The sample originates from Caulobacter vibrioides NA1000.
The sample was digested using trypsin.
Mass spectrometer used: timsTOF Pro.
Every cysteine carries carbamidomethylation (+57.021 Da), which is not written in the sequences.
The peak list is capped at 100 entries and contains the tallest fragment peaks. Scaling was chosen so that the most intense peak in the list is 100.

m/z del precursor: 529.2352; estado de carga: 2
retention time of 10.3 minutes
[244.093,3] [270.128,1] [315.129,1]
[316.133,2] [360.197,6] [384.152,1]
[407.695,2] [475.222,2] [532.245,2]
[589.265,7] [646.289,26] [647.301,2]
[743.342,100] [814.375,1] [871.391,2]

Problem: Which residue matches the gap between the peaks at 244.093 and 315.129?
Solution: Taking the difference yields 71.036, in agreement with alanine (A), residue mass 71.037.

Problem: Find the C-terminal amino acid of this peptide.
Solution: Arginine, R.

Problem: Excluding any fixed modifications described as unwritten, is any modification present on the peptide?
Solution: No modifications to list.

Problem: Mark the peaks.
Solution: y3 at 360.20, y4 at 475.22, y5 at 532.25, y6 at 589.27, y7 at 646.29, y8 at 743.34, y9 at 814.38, y9++ at 407.70, y10 at 871.39, b3 at 244.09, b4 at 315.13, internal PGGGD at 384.15

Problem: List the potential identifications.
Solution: {"EGGAPGGGDNAR": 0.99}

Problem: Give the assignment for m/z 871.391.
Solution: The ion at m/z 871.391 is y10, corresponding to the last 10 residues (GAPGGGDNAR), charge 1+.

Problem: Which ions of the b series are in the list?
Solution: b3 and b4.

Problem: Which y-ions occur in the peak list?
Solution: y3, y4, y5, y6, y7, y8, y9 and y10.